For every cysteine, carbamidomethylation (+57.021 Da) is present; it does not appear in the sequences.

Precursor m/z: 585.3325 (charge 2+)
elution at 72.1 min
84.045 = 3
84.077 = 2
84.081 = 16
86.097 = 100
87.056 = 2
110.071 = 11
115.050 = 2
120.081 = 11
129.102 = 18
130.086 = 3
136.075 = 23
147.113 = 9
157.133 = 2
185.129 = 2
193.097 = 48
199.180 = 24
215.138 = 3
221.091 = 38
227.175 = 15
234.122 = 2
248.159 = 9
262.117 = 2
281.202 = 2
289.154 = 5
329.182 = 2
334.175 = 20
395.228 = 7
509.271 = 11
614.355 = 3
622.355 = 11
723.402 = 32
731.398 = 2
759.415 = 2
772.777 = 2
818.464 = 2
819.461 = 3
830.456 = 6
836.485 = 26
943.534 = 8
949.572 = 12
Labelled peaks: 86.097: imm(L/I), 193.097: a2, 221.091: b2, 723.402: y6, 836.485: y7, 199.180: LL-CO internal, 136.075: imm(Y), 334.175: b3, 129.102: y1-H2O, 84.081: imm(K-NH3), 227.175: LL internal, 949.572: y8, 622.355: y5, 509.271: y4, 120.081: imm(F), 248.159: y2, 147.113: y1, 395.228: y3, 130.086: y1-NH3, 215.138: LT internal, 819.461: y7-NH3, 329.182: TLN internal, 234.122: NF-CO internal, 87.056: imm(N), 262.117: NF internal
Possible sequences:
1. GYLLTLNFTK | very high, 99%
Modified residues: none | Mass error: +1.1 ppm | Share of listed intensity explained: 89% | Protein match: Lysosome-associated membrane glycoprotein 1 (Lamp1, P11438) | Position in protein: 91-100 | Organism: Mus musculus | Observed mass: 1168.650 Da

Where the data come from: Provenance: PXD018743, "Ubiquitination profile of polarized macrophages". Organism of origin: Mus musculus. Recorded for this sample: material: macrophages; treatment: interleukin-4; extract: K-ε-GG ubiquitin remnant peptide enrichment. The proteins underwent trypsin digestion. Recorded with HCD fragmentation (instrument: Q Exactive).